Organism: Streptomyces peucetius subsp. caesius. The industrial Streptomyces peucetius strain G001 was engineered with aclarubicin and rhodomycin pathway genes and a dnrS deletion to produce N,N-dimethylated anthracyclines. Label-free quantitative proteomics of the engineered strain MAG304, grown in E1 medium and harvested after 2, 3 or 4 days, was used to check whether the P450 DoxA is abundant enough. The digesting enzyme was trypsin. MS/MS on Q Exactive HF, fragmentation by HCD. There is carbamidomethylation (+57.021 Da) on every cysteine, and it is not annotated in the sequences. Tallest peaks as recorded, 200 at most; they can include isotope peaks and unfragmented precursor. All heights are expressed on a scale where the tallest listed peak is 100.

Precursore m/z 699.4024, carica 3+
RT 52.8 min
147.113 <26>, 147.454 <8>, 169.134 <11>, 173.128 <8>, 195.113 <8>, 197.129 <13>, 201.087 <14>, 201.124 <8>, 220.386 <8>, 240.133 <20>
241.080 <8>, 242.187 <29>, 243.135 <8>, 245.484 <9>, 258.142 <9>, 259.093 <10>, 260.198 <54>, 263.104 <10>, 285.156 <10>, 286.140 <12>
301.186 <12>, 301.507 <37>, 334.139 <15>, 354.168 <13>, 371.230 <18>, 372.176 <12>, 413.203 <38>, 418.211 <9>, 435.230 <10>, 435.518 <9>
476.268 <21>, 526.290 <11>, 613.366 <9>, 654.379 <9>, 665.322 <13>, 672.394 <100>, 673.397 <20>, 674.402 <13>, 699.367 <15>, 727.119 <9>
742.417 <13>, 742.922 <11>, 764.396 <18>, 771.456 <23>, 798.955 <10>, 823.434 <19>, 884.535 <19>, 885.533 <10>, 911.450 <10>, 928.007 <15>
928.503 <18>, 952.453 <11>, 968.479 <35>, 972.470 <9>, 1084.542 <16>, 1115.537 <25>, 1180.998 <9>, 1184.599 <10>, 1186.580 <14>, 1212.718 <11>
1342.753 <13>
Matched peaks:
147.11: y1
169.13: internal-VP-CO
173.13: internal-VT-CO
197.13: internal-VP
201.09: internal-AE
201.12: internal-VT
241.08: internal-EE-H2O
242.19: b2
243.14: internal-EL
259.09: internal-EE
260.20: y2
354.17: internal-EEL-H2O
371.23: b3
372.18: internal-EEL
413.20: internal-PVTD
476.27: y4
526.29: internal-PVTDL
613.37: b5
654.38: y6-H2O
672.39: y6
673.40: y6 iso1
674.40: y6 iso2
742.42: y14^2
742.92: y14^2 iso1
771.46: y7
798.96: y15^2
884.54: y8
885.53: y8 iso1
928.01: y17^2
928.50: y17^2 iso1
1084.54: b10
1212.72: y11
Suggested sequence: LKEELAAEAEKLVPVTDLK (confidence 0.99)
Chemical formula: C94H162N22O31
Calculated monoisotopic mass: 2095.1776 Da
Explained intensity: 60%
Backbone bonds with an ion: 12 of 18
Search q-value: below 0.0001
Source protein: DUF349 domain-containing protein (OGH68_06205, A0ABY6I2P8)
Residues: 278-296
Protein's organism: Streptomyces peucetius
Stretches of unproven order: L1-K2, A6-E8, A9-E10, P14-V15, T16-D17
Likely interfering peptide: VNAFGFVETPYR (2+, m/z 700.36): b3 285.16, y5 665.32, y6 764.40, y8 968.48, y10 1186.58